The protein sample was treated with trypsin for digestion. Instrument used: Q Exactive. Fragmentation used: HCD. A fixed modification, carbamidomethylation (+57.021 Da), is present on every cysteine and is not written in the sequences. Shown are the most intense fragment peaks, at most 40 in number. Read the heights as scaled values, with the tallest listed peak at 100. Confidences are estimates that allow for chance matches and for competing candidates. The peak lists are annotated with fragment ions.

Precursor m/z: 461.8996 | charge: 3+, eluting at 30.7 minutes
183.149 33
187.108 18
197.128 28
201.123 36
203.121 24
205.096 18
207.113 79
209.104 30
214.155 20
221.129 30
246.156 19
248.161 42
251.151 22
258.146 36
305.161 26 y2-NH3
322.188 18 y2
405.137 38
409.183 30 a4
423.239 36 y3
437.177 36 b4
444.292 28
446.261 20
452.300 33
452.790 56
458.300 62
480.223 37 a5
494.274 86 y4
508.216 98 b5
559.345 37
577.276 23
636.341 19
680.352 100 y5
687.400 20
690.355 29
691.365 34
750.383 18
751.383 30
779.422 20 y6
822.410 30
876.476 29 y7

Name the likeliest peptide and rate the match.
{"PSDHAPVWATFR": "99%"}